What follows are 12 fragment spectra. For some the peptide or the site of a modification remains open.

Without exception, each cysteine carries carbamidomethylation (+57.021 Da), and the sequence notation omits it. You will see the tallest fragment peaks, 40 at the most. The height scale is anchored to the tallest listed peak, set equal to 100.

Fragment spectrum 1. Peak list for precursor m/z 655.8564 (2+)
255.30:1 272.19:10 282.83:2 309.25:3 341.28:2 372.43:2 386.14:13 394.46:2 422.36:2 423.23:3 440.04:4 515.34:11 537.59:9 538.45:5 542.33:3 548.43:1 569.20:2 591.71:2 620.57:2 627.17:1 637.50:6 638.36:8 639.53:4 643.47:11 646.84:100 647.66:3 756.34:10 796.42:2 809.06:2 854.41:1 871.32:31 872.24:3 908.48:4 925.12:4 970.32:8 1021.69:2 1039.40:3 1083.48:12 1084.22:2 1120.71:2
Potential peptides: {"QVLVDLQENPR": "confident, 99%"}
Modifications: none
Formula: C56H95N17O19
Theoretical neutral mass: 1309.6990 Da
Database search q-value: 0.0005
Peak labels: 272.19 [y2], 341.28 [b3], 386.14 [y3], 422.36 [b4-H2O], 423.23 [b4-NH3], 440.04 [b4], 515.34 [y4], 542.33 [y9²⁺], 591.71 [y10²⁺], 643.47 [y5], 646.84 [precursor-H2O²⁺], 756.34 [y6], 796.42 [b7], 871.32 [y7], 872.24 [y7 13C], 908.48 [b8-NH3], 970.32 [y8], 1039.40 [b9], 1083.48 [y9]

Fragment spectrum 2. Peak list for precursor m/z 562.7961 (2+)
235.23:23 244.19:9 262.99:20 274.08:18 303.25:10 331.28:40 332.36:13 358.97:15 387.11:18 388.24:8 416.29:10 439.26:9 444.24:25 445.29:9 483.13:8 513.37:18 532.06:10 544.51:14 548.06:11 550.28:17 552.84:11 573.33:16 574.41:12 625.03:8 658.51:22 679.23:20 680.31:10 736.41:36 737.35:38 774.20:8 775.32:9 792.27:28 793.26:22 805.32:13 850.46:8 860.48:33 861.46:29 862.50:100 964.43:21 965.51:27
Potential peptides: {"VYGFNQIQR": "confident, 99%"}
Modifications: none
Formula: C51H77N15O14
Theoretical neutral mass: 1123.5774 Da
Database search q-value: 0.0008
Peak labels: 235.23 [a2], 262.99 [b2], 303.25 [y2], 416.29 [y3], 513.37 [y8²⁺], 544.51 [y4], 658.51 [y5], 805.32 [y6], 862.50 [y7]

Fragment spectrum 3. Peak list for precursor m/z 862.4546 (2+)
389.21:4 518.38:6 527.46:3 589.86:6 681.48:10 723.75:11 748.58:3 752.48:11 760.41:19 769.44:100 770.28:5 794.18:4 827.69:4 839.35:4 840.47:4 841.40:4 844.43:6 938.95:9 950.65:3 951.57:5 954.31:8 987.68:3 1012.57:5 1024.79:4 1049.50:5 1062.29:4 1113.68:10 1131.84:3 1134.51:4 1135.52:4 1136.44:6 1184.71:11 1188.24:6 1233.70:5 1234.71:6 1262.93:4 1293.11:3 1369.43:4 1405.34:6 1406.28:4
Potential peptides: {"SVPANAATFLAYEITR": "confident, 99%"}
Modifications: none
Formula: C78H122N20O24
Theoretical neutral mass: 1722.8941 Da
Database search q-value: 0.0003
Peak labels: 389.21 [y3], 518.38 [y4], 681.48 [y5], 752.48 [y6], 760.41 [y14-H2O²⁺], 769.44 [y14²⁺], 841.40 [b9-H2O], 1012.57 [y8], 1113.68 [y9], 1184.71 [y10]

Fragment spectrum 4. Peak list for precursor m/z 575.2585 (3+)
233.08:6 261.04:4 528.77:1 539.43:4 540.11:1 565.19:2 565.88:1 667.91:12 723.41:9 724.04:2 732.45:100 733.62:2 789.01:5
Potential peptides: {"FIEYDSSFSEDEKK": "possible, 60%"}
Peak labels: 233.08 [a2], 261.04 [b2], 667.91 [y11²⁺], 723.41 [y12-H2O²⁺], 732.45 [y12²⁺], 789.01 [y13²⁺]

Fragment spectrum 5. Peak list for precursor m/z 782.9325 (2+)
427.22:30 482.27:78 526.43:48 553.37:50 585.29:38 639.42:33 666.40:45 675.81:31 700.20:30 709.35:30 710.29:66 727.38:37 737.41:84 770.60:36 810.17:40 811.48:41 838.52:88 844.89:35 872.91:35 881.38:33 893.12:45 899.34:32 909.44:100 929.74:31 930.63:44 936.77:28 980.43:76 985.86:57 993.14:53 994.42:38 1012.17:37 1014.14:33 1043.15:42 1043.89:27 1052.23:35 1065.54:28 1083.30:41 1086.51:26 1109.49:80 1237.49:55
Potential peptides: {"LTIQEAATALATAYK": "confident, 99%"}
Modifications: none
Formula: C70H117N17O23
Theoretical neutral mass: 1563.8508 Da
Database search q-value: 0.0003
Peak labels: 482.27 [y4], 553.37 [y5], 585.29 [b5], 666.40 [y6], 675.81 [y13²⁺], 709.35 [b7-H2O], 727.38 [b7], 737.41 [y7], 838.52 [y8], 899.34 [b9], 909.44 [y9], 980.43 [y10], 1065.54 [b11-H2O], 1109.49 [y11], 1237.49 [y12]

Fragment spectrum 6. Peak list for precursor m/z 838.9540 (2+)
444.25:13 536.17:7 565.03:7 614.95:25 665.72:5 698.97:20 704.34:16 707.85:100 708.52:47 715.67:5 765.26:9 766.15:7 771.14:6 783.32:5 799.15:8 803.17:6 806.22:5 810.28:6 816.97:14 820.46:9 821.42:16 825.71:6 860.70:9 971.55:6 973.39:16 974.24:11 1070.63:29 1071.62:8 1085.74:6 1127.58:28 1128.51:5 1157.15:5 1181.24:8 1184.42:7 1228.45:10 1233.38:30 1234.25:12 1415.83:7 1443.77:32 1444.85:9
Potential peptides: {"FDWTGPLRPYPISK": "confident, 99%"}
Modifications: none
Formula: C81H117N19O20
Theoretical neutral mass: 1675.8722 Da
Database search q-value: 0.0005
Peak labels: 444.25 [y4], 614.95 [y11²⁺], 698.97 [y12-H2O²⁺], 704.34 [y6 or b6], 707.85 [y12²⁺], 765.26 [y13²⁺], 799.15 [b7-H2O], 860.70 [y7], 973.39 [b8 or y8], 1070.63 [y9 or b9], 1127.58 [y10], 1128.51 [y10 13C], 1228.45 [y11], 1233.38 [b10], 1234.25 [b10 13C], 1415.83 [a12], 1443.77 [b12], 1444.85 [b12 13C]

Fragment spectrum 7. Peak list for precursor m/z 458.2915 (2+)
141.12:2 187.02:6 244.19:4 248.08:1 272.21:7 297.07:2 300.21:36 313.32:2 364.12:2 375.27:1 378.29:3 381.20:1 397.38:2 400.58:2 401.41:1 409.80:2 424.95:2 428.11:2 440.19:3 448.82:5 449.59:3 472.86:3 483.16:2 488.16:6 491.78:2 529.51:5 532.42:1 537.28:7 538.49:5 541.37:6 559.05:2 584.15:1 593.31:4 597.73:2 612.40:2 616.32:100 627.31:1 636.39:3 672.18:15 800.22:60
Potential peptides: {"FGVAIALKP": "confident, 99%"}
Modifications: none
Formula: C45H74N10O10
Theoretical neutral mass: 914.5589 Da
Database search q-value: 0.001
Peak labels: 187.02 [b2-H2O], 244.19 [y2], 428.11 [y4], 488.16 [b5], 672.18 [b7], 800.22 [b8]

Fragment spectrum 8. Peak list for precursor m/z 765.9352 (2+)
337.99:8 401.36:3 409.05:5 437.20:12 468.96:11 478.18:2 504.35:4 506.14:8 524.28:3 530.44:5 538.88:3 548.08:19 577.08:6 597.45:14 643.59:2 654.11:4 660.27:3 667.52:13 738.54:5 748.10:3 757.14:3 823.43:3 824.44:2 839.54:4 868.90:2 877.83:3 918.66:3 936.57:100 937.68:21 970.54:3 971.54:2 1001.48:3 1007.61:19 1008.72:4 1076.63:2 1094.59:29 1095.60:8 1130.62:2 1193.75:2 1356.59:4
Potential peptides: {"[-17.0265]-QIIVSAPTAHELLR": "confident, 99%"}
Modifications: cyclisation to pyroglutamate on the N-terminus
Formula: C69H115N19O20
Theoretical neutral mass: 1529.8566 Da
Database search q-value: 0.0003
Peak labels: 401.36 [y3], 437.20 [b4], 468.96 [y8²⁺], 504.35 [y9²⁺], 506.14 [b5-H2O], 524.28 [b5], 530.44 [y4], 548.08 [y10²⁺], 597.45 [y11²⁺], 654.11 [y12²⁺], 667.52 [y5], 738.54 [y6], 757.14 [precursor-H2O²⁺], 839.54 [y7], 918.66 [y8-H2O], 936.57 [y8], 937.68 [y8 13C], 1001.48 [b10], 1007.61 [y9], 1008.72 [y9 13C], 1076.63 [y10-H2O], 1094.59 [y10], 1095.60 [y10 13C], 1130.62 [b11], 1193.75 [y11], 1356.59 [b13]

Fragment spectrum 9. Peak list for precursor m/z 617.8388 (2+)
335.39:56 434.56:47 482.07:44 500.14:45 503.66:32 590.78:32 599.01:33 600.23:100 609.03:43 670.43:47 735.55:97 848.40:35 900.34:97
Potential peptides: {"ALDSLLGMVTSK": "probable, 90%"}
Modifications: none
Formula: C53H95N13O18S
Theoretical neutral mass: 1233.6639 Da
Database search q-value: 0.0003
Peak labels: 335.39 [y3], 434.56 [y4], 500.14 [b5], 609.03 [precursor-H2O²⁺], 670.43 [b7], 735.55 [y7], 848.40 [y8], 900.34 [b9]

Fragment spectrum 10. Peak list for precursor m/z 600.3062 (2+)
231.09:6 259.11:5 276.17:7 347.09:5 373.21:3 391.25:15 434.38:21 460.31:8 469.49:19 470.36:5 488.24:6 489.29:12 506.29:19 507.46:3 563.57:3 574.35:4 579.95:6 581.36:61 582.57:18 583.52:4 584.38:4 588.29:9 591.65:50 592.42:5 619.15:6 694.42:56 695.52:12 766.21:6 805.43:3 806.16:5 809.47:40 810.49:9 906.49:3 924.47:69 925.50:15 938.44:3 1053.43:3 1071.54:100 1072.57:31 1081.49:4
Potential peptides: {"KFDDIFSATR": "confident, 99%"}
Modifications: none
Formula: C54H82N14O17
Theoretical neutral mass: 1198.5982 Da
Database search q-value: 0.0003
Peak labels: 347.09 [y3], 373.21 [b3-H2O], 391.25 [b3], 434.38 [y4], 488.24 [b4-H2O], 489.29 [b4-NH3], 506.29 [b4], 507.46 [b4 13C], 581.36 [y5], 591.65 [precursor-H2O²⁺], 694.42 [y6], 695.52 [y6 13C], 809.47 [y7], 810.49 [y7 13C], 924.47 [y8], 925.50 [y8 13C], 1053.43 [y9-H2O], 1071.54 [y9], 1072.57 [y9 13C]

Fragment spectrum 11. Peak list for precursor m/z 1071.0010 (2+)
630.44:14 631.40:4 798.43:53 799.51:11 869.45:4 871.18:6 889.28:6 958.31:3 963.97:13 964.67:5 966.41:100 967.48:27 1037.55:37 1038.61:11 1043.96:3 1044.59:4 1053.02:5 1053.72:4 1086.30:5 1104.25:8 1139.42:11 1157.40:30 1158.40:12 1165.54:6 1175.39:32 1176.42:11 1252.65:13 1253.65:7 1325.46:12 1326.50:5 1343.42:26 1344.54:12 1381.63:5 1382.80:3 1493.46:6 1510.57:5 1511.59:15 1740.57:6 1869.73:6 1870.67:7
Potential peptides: {"TLGGGSSAEESQAPAPATQEPR": "confident, 99%"}
Modifications: none
Formula: C87H141N27O36
Theoretical neutral mass: 2140.0033 Da
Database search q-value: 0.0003
Peak labels: 630.44 [y5], 798.43 [y7], 799.51 [y7 13C], 869.45 [y8], 871.18 [b10-H2O], 889.28 [b10], 958.31 [b11-H2O], 963.97 [y20²⁺], 966.41 [y9], 967.48 [y9 13C], 1037.55 [y10], 1038.61 [y10 13C], 1086.30 [b12-H2O], 1104.25 [b12], 1157.40 [b13-H2O], 1165.54 [y11], 1175.39 [b13], 1176.42 [b13 13C], 1252.65 [y12], 1253.65 [y12 13C], 1325.46 [b15-H2O], 1343.42 [b15], 1344.54 [b15 13C], 1381.63 [y13], 1382.80 [y13 13C], 1510.57 [y14], 1511.59 [b17], 1740.57 [b19]

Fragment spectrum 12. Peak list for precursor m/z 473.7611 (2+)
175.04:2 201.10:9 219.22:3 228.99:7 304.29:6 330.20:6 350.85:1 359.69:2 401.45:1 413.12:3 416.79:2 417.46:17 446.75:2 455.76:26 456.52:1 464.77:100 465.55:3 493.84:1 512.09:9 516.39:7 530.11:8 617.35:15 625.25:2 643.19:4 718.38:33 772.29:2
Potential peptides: {"DLTTVLER": "confident, 99%"}
Modifications: none
Formula: C40H71N11O15
Theoretical neutral mass: 945.5131 Da
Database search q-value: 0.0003
Peak labels: 175.04 [y1], 201.10 [a2], 228.99 [b2], 304.29 [y2], 330.20 [b3], 413.12 [b4-H2O], 417.46 [y3], 464.77 [precursor-H2O²⁺], 512.09 [b5-H2O], 516.39 [y4], 530.11 [b5], 617.35 [y5], 643.19 [b6], 718.38 [y6]

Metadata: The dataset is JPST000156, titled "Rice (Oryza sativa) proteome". Organism(s): Oryza sativa. Digested with trypsin. Note that the instrument was LTQ Orbitrap. MS2 resolution: low (0.5 m/z tolerance).